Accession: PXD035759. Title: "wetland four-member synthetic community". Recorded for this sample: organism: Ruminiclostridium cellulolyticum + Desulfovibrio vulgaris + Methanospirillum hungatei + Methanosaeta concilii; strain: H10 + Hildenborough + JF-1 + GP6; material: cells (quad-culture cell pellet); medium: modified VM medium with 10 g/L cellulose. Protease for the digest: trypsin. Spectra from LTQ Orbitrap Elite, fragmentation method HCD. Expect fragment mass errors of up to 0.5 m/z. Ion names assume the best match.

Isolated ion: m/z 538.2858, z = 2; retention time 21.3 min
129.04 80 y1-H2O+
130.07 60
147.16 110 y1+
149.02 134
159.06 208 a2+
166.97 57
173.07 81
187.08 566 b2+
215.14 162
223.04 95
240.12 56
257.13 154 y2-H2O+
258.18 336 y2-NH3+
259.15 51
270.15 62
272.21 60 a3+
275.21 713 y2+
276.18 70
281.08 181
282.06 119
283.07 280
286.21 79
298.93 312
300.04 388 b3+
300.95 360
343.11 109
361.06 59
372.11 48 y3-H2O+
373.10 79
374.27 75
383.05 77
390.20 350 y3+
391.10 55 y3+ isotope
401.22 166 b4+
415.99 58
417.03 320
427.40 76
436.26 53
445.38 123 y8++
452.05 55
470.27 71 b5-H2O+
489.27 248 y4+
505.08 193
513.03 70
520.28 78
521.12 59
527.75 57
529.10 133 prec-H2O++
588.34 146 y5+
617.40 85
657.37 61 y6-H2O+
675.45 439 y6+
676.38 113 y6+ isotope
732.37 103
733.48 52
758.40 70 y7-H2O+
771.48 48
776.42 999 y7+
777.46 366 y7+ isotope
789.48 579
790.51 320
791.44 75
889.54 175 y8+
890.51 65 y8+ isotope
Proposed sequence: DAITSVVDQK (99%)
Modified residues: none; Chemical formula: C45H78N12O18; Calculated mass: 1074.5557 Da; Precursor mass error: +1.2 ppm; Explained intensity: 56%; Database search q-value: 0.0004; Taxon: Ruminiclostridium cellulolyticum; Order taken from the database: D1-A2